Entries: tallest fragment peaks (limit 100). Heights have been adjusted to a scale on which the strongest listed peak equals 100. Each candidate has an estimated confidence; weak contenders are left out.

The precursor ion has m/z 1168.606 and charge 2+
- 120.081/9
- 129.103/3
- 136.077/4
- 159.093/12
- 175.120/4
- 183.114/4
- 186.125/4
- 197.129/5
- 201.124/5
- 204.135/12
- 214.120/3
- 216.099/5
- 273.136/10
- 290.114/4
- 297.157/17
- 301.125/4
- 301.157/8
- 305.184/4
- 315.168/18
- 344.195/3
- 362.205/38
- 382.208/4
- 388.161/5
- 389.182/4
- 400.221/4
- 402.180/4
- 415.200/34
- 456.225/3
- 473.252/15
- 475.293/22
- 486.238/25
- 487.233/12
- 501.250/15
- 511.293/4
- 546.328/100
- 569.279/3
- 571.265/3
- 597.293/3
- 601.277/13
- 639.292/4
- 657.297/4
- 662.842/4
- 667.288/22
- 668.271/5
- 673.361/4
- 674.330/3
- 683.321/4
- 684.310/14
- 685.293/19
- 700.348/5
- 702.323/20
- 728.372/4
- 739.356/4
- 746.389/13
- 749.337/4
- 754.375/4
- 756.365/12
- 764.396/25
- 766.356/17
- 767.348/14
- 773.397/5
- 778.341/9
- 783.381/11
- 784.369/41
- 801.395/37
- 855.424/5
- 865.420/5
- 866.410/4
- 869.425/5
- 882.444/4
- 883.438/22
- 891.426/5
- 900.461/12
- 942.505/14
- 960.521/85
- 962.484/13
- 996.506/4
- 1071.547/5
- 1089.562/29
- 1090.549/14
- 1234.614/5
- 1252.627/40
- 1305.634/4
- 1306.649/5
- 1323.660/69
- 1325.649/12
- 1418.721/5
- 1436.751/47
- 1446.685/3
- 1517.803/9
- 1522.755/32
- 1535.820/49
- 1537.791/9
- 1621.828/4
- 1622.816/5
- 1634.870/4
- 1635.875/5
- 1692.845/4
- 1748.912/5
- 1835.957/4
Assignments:
mz,ion
204.135,y2 +GK
305.184,y3 +T
362.205,y4 +G
475.293,y5 +I
546.328,y6 +A
764.396,y7 +W[Dioxidation]
960.521,y9 +PV
1089.562,y10 +E
1252.627,y11 +Y
1323.660,y12 +A
1436.751,y13 +I
1535.820,y14 +V
1634.870,y15 +V
1748.912,y16 +N
1835.957,y17 +S
201.124,b2 +VT
315.168,b3 +N
501.250,b4 +W
702.323,b6 +SN
801.395,b7 +V
900.461,b8 +V
129.103,y1-H2O
186.125,y2-H2O
344.195,y4-H2O
746.389,y7-H2O
942.505,y9-H2O
1071.547,y10-H2O
1234.614,y11-H2O
1306.649,y12-NH3
1418.721,y13-H2O
1517.803,y14-H2O
183.114,b2-H2O
297.157,b3-H2O
684.310,b6-H2O
685.293,b6-NH3
783.381,b7-H2O
784.369,b7-NH3
882.444,b8-H2O
883.438,b8-NH3
473.252,a4
674.330,a6
773.397,a7
197.129,int PV
214.120,int NV
216.099,int TN
290.114,int W[Dioxidation]A
388.161,int NWS
389.182,int VW[Dioxidation]A
400.221,int SNVV
402.180,int TNW
415.200,int PVW[Dioxidation]
486.238,int PVW[Dioxidation]A
487.233,int WSNV
136.077,immonium Y
159.093,immonium W
1635.875,y15 isotope
Ranking:
  VTNWSNVVIAYEPVW[Dioxidation]AIGTGK, 0.90
Modifications: dioxidation on W15 | Molecular formula: C108H162N26O32 | Theoretical neutral mass: 2335.1848 Da | Backbone bonds with an ion: 17 of 20 | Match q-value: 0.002 | Species: Arabidopsis thaliana | Precursor neutral mass: 2335.197 Da

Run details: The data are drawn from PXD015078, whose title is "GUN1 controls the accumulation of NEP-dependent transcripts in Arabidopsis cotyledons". The sample originates from Arabidopsis thaliana. The proteins were cleaved with trypsin. Spectra from Q Exactive.